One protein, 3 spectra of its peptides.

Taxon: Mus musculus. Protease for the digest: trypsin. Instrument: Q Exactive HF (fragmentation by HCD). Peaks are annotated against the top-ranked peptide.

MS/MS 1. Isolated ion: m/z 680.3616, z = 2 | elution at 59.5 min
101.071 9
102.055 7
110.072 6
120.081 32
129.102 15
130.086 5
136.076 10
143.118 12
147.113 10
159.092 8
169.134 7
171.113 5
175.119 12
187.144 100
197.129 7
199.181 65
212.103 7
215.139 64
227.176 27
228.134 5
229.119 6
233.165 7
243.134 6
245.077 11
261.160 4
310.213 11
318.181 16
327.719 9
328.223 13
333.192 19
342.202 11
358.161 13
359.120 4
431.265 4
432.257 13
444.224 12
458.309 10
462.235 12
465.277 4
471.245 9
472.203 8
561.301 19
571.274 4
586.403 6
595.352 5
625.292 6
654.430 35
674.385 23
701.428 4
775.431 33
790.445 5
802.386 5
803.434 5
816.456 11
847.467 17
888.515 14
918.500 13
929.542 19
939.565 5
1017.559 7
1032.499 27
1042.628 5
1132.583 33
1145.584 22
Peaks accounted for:
187.144 → a(2)
215.139 → b(2)
1032.499 → y(8)
674.385 → y(5)
1145.584 → y(9)
561.301 → y(4)
333.192 → y(2)
129.102 → y(1)-H2O
358.161 → DEL internal
328.223 → b(3)
444.224 → y(3)-H2O
462.235 → y(3)
342.202 → ELV internal
310.213 → b(3)-H2O
147.113 → y(1)
471.245 → ELVE internal
472.203 → INDE internal
159.092 → Imm-W
197.129 → b(2)-H2O
102.055 → Imm-E
803.434 → y(6)
130.086 → y(1)-NH3
359.120 → NDE internal
Possible sequences:
  TLINDELVEWK - 99%

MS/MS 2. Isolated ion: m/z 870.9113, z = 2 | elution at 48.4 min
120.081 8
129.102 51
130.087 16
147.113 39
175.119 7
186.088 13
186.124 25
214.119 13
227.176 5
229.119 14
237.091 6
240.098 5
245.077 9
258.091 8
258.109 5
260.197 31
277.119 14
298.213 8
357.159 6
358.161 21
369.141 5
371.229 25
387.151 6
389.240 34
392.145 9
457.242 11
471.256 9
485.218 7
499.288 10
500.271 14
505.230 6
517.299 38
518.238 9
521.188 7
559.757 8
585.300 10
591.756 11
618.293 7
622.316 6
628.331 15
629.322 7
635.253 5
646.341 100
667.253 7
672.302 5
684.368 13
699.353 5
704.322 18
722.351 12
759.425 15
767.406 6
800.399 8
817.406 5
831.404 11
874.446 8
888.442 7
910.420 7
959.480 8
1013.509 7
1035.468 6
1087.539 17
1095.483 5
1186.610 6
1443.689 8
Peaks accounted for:
646.341 → y(5)
129.102 → y(1)-H2O
147.113 → y(1)
517.299 → y(4)
389.240 → y(3)
260.197 → y(2)
186.124 → a(2)
371.229 → y(3)-H2O
130.087 → y(1)-NH3
759.425 → y(6)
628.331 → y(5)-H2O
500.271 → y(4)-NH3
684.368 → b(6)
214.119 → b(2)
457.242 → b(4)
831.404 → b(7)
499.288 → y(4)-H2O
585.300 → b(5)
471.256 → VKDQ internal
910.420 → y(7)
387.151 → EQE internal
767.406 → b(7)-CH4SO
258.109 → EQ internal
1095.483 → b(9)
369.141 → EQE-H2O internal
240.098 → EQ-H2O internal
Possible sequences:
  NVKDQVM(ox)C(triox)IEQEIK - 90%

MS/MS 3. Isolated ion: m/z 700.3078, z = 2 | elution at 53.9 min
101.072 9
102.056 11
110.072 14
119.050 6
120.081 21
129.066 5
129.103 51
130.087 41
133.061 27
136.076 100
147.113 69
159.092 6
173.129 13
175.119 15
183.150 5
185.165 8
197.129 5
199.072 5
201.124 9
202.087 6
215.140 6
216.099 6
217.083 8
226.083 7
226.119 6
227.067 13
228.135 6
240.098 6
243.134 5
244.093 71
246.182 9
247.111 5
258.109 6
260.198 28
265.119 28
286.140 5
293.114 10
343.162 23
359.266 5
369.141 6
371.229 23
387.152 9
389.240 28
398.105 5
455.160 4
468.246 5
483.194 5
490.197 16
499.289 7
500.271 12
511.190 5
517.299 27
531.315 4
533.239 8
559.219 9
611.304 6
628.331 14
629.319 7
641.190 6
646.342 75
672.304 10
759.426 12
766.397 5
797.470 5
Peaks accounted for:
646.342 → y(5)
244.093 → b(2)
147.113 → y(1)
129.103 → y(1)-H2O
130.087 → y(1)-NH3
389.240 → y(3)
260.198 → y(2)
517.299 → y(4)
343.162 → b(3)
371.229 → y(3)-H2O
490.197 → b(4)
628.331 → y(5)-H2O
227.067 → b(2)-NH3
500.271 → y(4)-NH3
759.426 → y(6)
102.056 → Imm-E
101.072 → Imm-Q
387.152 → EQE internal
499.289 → y(4)-H2O
226.083 → b(2)-H2O
629.319 → y(5)-NH3
215.140 → IE-CO internal
258.109 → EQ internal
216.099 → a(2)
240.098 → EQ-H2O internal
369.141 → EQE-H2O internal
641.190 → b(5)
228.135 → QV internal
247.111 → VM(ox) internal
243.134 → IE internal
398.105 → VM(ox)C(triox) internal
511.190 → VM(ox)C(triox)I internal
Possible sequences:
  DQVM(ox)C(triox)IEQEIK - 90%

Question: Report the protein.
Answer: Signal transducer and activator of transcription 1 (Stat1, P42225).

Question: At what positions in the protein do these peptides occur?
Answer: NVKDQVMCIEQEIK (148-161), DQVMCIEQEIK (151-161), TLINDELVEWK (230-240).

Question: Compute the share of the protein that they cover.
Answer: Covered residues: 25/749 (3%).